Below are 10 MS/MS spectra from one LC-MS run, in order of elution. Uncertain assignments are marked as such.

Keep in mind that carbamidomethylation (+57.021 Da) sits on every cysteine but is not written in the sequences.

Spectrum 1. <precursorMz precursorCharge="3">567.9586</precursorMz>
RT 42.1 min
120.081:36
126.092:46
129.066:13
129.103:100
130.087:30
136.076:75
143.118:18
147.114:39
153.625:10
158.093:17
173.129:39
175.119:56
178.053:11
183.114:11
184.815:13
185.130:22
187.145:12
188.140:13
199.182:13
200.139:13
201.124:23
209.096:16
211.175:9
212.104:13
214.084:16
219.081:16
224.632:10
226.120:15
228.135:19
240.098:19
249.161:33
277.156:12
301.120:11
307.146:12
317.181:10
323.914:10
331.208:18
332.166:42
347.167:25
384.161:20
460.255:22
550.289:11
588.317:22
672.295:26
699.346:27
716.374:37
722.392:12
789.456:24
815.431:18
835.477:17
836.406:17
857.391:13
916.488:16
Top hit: KANDENITVQQLGDR with an M+1 precursor [very strong, 99%]
Mods: none
Monoisotopic mass: 1699.8489 Da
Intensity explained: 24%
Fragment assignments: 175.119 (y1+), 347.167 (y3+), 460.255 (y4+), 588.317 (y5+), 716.374 (y6+), 815.431 (y7+), 916.488 (y8+), 200.139 (b2+), 672.295 (b6+), 158.093 (y1-NH3+), 699.346 (y6-NH3+), 183.114 (b2-NH3+)

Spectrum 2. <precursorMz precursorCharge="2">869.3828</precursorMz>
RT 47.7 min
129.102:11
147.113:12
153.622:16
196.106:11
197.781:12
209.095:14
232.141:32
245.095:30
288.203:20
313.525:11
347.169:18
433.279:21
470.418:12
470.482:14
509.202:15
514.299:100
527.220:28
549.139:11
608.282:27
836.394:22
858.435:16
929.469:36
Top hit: NTCDM(ox)GIATQDPELR with an M+1 precursor [strong, 90%]
Mods: oxidation on M5
Monoisotopic mass: 1735.7505 Da
Intensity explained: 35%
Fragment assignments: 288.203 (y2+), 514.299 (y4+), 858.435 (y7+), 929.469 (y8+)

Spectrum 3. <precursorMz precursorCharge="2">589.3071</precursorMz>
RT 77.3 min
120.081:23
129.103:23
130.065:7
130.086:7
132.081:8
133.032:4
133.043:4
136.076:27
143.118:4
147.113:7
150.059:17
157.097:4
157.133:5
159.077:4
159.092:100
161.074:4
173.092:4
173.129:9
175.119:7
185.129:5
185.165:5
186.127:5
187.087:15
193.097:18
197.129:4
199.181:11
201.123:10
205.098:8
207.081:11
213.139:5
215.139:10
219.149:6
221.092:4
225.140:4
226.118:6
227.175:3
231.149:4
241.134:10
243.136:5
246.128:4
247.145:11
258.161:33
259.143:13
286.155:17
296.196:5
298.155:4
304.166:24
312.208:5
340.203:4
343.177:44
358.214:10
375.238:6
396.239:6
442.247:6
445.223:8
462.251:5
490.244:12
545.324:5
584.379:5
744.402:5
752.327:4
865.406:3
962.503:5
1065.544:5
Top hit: KGLATLCIGGGM [moderate, 80%]
Fragment assignments: 150.059 (y1+), 207.081 (y2+), 186.127 (b2+), 584.379 (b6+), 133.043 (immonium C(cam))

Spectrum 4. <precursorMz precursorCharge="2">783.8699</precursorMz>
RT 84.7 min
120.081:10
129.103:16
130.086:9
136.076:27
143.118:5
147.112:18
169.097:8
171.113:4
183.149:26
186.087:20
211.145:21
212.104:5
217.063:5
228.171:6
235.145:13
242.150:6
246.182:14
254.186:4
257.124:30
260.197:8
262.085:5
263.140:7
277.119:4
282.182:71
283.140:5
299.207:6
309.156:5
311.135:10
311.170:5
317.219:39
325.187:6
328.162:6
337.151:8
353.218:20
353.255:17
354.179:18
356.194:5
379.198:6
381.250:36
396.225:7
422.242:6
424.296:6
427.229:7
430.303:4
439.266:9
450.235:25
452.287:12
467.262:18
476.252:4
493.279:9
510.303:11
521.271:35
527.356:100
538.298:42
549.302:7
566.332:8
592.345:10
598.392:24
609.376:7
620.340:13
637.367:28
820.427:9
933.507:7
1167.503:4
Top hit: M(ox)NDQQLGSLMGDIK with an M+1 precursor [weak, 45%]
Fragment assignments: 147.112 (y1+), 260.197 (y2+), 820.427 (y8+), 933.507 (y9+), 467.262 (y9++), 262.085 (b2+), 129.103 (y1-H2O+), 130.086 (y1-NH3+)

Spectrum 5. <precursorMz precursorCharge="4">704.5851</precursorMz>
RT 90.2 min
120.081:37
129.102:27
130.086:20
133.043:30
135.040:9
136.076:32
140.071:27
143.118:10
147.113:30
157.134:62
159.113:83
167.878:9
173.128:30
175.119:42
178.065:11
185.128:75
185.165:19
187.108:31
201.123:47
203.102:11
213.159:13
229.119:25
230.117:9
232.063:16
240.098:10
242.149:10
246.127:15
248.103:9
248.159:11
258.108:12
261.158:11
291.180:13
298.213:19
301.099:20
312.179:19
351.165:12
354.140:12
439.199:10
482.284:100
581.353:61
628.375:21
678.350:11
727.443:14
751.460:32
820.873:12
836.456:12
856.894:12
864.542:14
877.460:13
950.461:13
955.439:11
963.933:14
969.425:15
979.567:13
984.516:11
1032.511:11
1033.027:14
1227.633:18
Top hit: IALACCINM(ox)CGAVHCSDIGLVGIHR with an M+2 precursor [strong, 85%]
Mods: oxidation on M9
Monoisotopic mass: 2812.3063 Da
Intensity explained: 37%
Fragment assignments: 175.119 (y1+), 312.179 (y2+), 482.284 (y4+), 581.353 (y5+), 291.180 (y5++), 751.460 (y7+), 864.542 (y8+), 979.567 (y9+), 185.128 (b2+), 298.213 (b3+), 157.134 (a2+), 133.043 (immonium C(cam))

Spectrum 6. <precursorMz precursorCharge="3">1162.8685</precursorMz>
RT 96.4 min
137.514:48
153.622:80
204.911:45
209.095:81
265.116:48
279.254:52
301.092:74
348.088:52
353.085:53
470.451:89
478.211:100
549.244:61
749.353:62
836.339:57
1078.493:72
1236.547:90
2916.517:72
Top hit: ILSSTCGPSTVN(deam)GSWSNATNTLSASNQSLAGNCK with an M+1 precursor [weak, 40%] or ILSSTCGPSTVNGSWSNATN(deam)TLSASNQSLAGNCK with an M+1 precursor [very weak, 10%] or ILSSTCGPSTVNGSWSN(deam)ATNTLSASNQSLAGNCK with an M+1 precursor [very weak, 10%]
Fragment assignments for the leading candidate: 478.211 (y4+), 549.244 (y5+), 749.353 (y7+), 1078.493 (y10+), 1236.547 (y12+)

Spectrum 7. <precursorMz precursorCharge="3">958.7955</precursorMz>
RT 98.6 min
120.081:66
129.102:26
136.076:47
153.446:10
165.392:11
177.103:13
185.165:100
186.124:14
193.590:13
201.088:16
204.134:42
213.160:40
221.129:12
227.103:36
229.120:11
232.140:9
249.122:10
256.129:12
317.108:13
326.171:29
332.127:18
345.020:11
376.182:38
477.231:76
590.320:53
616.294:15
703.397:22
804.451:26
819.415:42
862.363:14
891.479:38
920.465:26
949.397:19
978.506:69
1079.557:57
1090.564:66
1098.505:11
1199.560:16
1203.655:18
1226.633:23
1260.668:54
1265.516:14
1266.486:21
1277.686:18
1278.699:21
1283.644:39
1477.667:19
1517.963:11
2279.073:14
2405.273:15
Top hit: LVSNDSPKNDEYDLGFTSSTLLTGDGK with an M+1 precursor [very strong, 99%]
Mods: none
Monoisotopic mass: 2872.3614 Da
Intensity explained: 62%
Fragment assignments: 204.134 (y2+), 376.182 (y4+), 477.231 (y5+), 590.320 (y6+), 703.397 (y7+), 804.451 (y8+), 891.479 (y9+), 978.506 (y10+), 1079.557 (y11+), 1226.633 (y12+), 1283.644 (y13+), 213.160 (b2+), 616.294 (b6+), 1199.560 (b11+), 1477.667 (b13+), 129.102 (y1-H2O+), 186.124 (y2-H2O+), 185.165 (a2+), 221.129 (internal-FT-CO), 229.120 (internal-DL), 249.122 (internal-FT), 317.108 (internal-SND), 120.081 (immonium F), 136.076 (immonium Y)

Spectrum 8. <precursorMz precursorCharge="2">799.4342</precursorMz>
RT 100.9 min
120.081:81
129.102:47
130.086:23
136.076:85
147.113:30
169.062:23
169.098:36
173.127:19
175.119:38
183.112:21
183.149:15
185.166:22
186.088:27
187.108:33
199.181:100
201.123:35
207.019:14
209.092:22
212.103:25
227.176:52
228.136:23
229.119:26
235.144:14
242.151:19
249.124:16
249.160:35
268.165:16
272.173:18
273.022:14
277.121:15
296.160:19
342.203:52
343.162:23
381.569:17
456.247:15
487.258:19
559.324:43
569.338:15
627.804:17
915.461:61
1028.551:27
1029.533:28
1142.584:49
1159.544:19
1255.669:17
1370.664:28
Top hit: IIDLNIDEALNTPR with an M+1 precursor [very strong, 99%]
Mods: none
Monoisotopic mass: 1595.8519 Da
Intensity explained: 35%
Fragment assignments: 175.119 (y1+), 272.173 (y2+), 487.258 (y4+), 915.461 (y8+), 1028.551 (y9+), 1142.584 (y10+), 1255.669 (y11+), 227.176 (b2+), 342.203 (b3+), 569.338 (b5+), 199.181 (a2+), 343.162 (internal-DLN), 456.247 (internal-IDLN)

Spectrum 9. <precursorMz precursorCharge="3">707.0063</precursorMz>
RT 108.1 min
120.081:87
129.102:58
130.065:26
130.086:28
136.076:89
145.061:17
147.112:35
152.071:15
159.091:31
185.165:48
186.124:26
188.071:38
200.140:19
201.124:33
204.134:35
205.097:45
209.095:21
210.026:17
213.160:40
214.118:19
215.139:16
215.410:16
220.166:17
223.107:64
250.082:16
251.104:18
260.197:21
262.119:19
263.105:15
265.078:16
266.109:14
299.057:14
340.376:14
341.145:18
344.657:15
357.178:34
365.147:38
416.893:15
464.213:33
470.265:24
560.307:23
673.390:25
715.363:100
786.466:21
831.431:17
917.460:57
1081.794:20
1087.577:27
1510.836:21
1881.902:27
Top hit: SYNVIYSDM(ox)NEILENIGK with an M+1 precursor [strong, 90%]
Mods: oxidation on M9
Monoisotopic mass: 2116.9987 Da
Intensity explained: 37%
Fragment assignments: 147.112 (y1+), 204.134 (y2+), 560.307 (y5+), 673.390 (y6+), 786.466 (y7+), 251.104 (b2+), 365.147 (b3+), 464.213 (b4+), 129.102 (y1-H2O+), 130.086 (y1-NH3+), 186.124 (y2-H2O+), 223.107 (a2+), 357.178 (internal-NEI), 470.265 (internal-NEIL), 136.076 (immonium Y)

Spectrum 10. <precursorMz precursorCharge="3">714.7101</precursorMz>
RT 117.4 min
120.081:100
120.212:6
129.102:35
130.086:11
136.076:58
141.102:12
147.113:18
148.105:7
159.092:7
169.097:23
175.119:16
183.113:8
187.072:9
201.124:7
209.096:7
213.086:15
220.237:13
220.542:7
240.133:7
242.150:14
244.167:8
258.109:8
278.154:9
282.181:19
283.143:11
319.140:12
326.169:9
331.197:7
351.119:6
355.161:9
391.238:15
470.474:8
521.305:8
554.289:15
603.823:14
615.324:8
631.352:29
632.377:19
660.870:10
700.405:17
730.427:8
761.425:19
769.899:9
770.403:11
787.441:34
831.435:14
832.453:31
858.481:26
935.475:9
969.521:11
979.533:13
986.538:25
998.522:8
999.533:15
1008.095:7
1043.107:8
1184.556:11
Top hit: KPDIVFMPAYFAEGAIIMK with an M+1 precursor [very strong, 99%]
Mods: none
Monoisotopic mass: 2140.1101 Da
Intensity explained: 46%
Fragment assignments: 147.113 (y1+), 278.154 (y2+), 391.238 (y3+), 632.377 (y6+), 761.425 (y7+), 832.453 (y8+), 979.533 (y9+), 700.405 (b6+), 831.435 (b7+), 999.533 (b9+), 129.102 (y1-H2O+), 130.086 (y1-NH3+), 242.150 (internal-GAI), 258.109 (internal-AEG), 326.169 (internal-PDI), 120.081 (immonium F), 136.076 (immonium Y)

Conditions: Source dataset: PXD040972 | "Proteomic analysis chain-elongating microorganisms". Recorded for this sample: organism: Clostridium kluyveri-dominated enrichment culture; material: cell pellet; medium: mineral medium. For digestion, trypsin was used. The fragmentation method was HCD, and the measurements were made on Q Exactive.